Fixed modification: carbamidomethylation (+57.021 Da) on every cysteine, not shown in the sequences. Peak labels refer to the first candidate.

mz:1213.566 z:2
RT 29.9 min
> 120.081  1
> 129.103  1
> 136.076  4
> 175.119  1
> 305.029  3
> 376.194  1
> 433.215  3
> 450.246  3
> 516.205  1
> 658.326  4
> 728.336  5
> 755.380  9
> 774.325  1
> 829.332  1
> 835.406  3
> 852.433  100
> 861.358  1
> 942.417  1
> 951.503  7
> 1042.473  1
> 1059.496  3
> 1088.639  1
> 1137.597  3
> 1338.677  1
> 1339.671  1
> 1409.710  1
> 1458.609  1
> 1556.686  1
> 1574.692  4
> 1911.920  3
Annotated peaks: 175.119 y1; 376.194 y4; 433.215 y5; 516.205 b6; 658.326 y7; 755.380 y8; 829.332 b9; 835.406 y9-17; 852.433 y9; 951.503 y10; 1137.597 y12; 1338.677 y14; 1339.671 y14 iso1; 1409.710 y15; 1458.609 b16-17; 1556.686 b17-18; 1574.692 b17
Top hit: GGSEGQPESSTASNSVVPPPQGGSGR
Confidence: fairly confident, 90%
Mods: none; Theoretical neutral mass: 2425.1106 Da; Share of listed intensity explained: 83%; Species: Homo sapiens

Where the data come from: This sample is of Homo sapiens origin. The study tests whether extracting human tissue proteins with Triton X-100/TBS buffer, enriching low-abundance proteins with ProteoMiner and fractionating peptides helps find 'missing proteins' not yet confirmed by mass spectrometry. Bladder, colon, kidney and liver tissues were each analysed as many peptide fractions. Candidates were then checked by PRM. Sample details: material: kidney tissue; method: LC-MS/MS, Q Exactive HF. The protease used was trypsin. Fragmentation by HCD.